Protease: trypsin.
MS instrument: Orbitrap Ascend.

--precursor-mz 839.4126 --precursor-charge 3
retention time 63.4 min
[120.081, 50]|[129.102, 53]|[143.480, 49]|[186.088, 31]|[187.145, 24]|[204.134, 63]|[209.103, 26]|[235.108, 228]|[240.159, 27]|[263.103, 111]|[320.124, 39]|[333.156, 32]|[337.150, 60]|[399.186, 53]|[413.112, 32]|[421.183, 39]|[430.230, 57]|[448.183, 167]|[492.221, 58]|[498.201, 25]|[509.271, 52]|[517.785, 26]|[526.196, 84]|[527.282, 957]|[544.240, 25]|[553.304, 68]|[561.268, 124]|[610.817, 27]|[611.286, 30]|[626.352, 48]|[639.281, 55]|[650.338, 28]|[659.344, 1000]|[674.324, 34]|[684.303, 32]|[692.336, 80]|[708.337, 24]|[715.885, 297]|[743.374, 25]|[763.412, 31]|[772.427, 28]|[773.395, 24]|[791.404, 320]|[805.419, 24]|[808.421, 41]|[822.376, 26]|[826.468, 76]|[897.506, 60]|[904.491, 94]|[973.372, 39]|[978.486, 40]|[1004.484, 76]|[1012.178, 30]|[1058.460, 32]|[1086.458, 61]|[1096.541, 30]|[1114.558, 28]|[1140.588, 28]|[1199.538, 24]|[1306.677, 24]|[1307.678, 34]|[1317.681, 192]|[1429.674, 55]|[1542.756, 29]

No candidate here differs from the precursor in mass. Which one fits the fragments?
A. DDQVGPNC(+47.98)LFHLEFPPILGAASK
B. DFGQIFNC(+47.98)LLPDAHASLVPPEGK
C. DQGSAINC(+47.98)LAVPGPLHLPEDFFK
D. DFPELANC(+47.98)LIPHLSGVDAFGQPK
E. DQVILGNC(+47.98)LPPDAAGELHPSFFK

DFGQIFNC(+47.98)LLPDAHASLVPPEGK, labeled B. Matched b and y fragment ions: 0 for A, 23 for B, 1 for C, 1 for D and 2 for E.

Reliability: fairly confident
Labelled peaks: y2 204.13, y4 430.23, y5 527.28, y6 626.35, y8 826.47, y9 897.51, y10^2+ 517.79, y11^2+ 553.30, y12^2+ 610.82, y13 1317.68, y13^2+ 659.34, y14^2+ 715.89, y15^2+ 772.43, y18^2+ 978.49, b2 263.10, b3 320.12, b4 448.18, b5 561.27, b6 708.34, b7 822.38, b8 973.37, b9 1086.46, b10 1199.54, y1-H2O 129.10, y5-H2O 509.27, y13-H2O^2+ 650.34, b5-NH3 544.24, a2 235.11, a9 1058.46, GQ internal 186.09, AH internal 209.10, FGQ internal 333.16, FNC(+47.98) internal 413.11, PDAH internal 421.18, PDAHA internal 492.22, IFNC(+47.98) internal 526.20, F immonium 120.08